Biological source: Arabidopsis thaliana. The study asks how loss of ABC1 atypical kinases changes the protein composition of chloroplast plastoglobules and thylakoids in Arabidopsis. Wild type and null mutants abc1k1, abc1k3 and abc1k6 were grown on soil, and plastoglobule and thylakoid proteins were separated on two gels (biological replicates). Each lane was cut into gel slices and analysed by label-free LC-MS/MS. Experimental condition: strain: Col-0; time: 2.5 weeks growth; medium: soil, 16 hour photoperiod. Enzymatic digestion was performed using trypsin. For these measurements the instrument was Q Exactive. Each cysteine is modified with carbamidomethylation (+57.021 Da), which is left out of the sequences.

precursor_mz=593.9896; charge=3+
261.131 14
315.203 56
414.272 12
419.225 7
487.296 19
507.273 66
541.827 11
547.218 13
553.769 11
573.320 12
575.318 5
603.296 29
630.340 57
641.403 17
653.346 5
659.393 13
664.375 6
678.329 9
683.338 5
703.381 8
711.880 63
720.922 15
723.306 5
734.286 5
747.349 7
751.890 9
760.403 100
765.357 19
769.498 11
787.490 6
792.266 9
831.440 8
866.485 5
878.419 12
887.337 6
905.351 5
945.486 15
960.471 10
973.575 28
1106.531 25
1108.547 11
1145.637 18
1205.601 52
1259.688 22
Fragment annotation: {"y3+ +PAK": 315.203, "y4+ +V": 414.272, "y6+ +VQ": 641.403, "y7+ +K": 769.498, "y9+ +GF": 973.575, "y9++": 487.296, "y11+ +GD": 1145.637, "y11++": 573.320, "y12+ +N": 1259.688, "y12++": 630.340, "y13++ +Y": 711.880, "y14++ +P": 760.403, "y14+++": 507.273, "y14-NH3++": 751.890, "internal-PYNGD": 547.218}
First choice: FLPYNGDGFKVQVPAK - near certain, 99%
Modifications: none
Calculated monoisotopic mass: 1778.9356 Da
Backbone bonds with an ion: 9 of 15
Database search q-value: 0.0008
From protein: Oxygen-evolving enhancer protein 2-1, chloroplastic (PSBP1, Q42029)
Protein positions: 95-110
Taxon: Arabidopsis thaliana
Order not shown by the fragments: F1-L2, G6-D7, G8-F9, V11-Q12, P14-K16